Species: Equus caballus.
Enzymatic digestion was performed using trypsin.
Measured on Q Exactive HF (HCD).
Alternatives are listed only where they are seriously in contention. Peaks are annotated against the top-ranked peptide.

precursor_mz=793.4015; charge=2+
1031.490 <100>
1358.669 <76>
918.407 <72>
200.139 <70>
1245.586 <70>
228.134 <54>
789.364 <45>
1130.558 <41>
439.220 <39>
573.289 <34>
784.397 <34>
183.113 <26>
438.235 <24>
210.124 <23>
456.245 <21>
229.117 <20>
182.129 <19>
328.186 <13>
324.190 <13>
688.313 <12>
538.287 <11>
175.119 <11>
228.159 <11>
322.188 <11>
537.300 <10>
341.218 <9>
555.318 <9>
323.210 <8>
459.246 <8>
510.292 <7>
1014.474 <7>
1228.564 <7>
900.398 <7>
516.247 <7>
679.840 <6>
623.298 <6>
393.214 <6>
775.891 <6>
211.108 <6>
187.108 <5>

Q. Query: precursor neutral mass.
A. Evaluating 2 × (m/z − 1.00728) gives 1584.788 Da.

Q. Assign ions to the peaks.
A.
y1 175.119
y2 322.188
y3 459.246
y4 573.289
y5 688.313
y6 789.364
y7 918.407
y8 1031.490
y8²⁺ 516.247
y9 1130.558
y10 1245.586
y10²⁺ 623.298
y11 1358.669
y11²⁺ 679.840
b2 228.134
b3 341.218
b4 456.245
b5 555.318
y7-H2O 900.398
y10-NH3 1228.564
b2-H2O 210.124
b2-NH3 211.108
b3-H2O 323.210
b3-NH3 324.190
b4-H2O 438.235
b4-NH3 439.220
b5-H2O 537.300
b5-NH3 538.287
a2 200.139
prec-H2O²⁺ 784.397
internal-ID 229.117
internal-VID 328.186

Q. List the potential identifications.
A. QVIDVLETDNHFR
Certainty: very strong, 99%
Alternatives: none

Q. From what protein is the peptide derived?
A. Nucleobindin 2 (NUCB2, A0A9L0TMZ6), residues 60 to 72; it is shared, with other genes numbering 1.

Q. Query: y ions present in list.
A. y1, y2, y3, y4, y5, y6, y7, y8, y9, y10 and y11.